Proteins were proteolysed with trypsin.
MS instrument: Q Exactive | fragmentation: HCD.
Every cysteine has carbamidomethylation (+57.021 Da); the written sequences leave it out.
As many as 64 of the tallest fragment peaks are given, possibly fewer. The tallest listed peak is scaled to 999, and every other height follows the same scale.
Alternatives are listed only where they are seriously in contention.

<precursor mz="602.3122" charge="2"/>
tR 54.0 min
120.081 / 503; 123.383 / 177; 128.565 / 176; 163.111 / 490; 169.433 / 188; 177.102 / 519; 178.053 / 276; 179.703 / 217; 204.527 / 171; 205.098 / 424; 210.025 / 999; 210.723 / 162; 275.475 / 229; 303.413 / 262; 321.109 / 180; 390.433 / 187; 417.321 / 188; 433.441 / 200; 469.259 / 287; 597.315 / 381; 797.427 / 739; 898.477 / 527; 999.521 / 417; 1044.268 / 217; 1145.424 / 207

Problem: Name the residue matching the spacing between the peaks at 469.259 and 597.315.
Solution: The residue matching the gap of 128.056 is glutamine (Q), residue mass 128.059.

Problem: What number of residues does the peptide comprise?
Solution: The peptide is 10 residues long.

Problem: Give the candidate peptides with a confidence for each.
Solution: GFTTSLQFFR - very strong

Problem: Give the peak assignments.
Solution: Imm-F 120.081, a2 177.102, b2 205.098, y3 469.259, y4 597.315, y6 797.427, y7 898.477, y8 999.521

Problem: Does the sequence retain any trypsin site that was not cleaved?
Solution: No site was missed.